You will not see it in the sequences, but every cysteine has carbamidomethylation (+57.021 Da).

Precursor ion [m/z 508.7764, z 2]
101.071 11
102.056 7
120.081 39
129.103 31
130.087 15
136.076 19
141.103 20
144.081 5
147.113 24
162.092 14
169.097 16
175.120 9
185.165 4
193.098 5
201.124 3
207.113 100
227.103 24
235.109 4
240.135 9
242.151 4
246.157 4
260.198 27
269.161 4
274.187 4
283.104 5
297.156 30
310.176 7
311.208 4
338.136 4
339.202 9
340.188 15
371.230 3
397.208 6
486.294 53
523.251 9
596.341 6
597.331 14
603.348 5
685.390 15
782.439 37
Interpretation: SFPAQPEIK (0.99)
Formula: C47H73N11O14
Calculated mass: 1015.5338 Da
Precursor mass error: +4.3 ppm
Matched intensity: 80%
Bond coverage: 5 of 8
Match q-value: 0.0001
Order taken from the database: S1-F2, A4-Q5, P6-E7
Fragment annotation: 207.113 a2; 486.294 y4; 120.081 Imm-F; 782.439 y7; 129.103 y1-H2O; 297.156 int. PAQ; 260.198 y2; 147.113 y1; 227.103 int. PE; 141.103 int. PA-CO; 169.097 int. PA; 685.390 y6; 130.087 y1-NH3; 340.188 int. PEI; 597.331 y5-NH3; 101.071 Imm-Q; 523.251 int. PAQPE; 102.056 Imm-E; 596.341 y5-H2O; 235.109 b2; 371.230 y3-H2O

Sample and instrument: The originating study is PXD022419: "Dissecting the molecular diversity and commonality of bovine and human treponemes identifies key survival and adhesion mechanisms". Sample details: material: cell pellet. Proteins were proteolysed with trypsin. The data come from Q Exactive.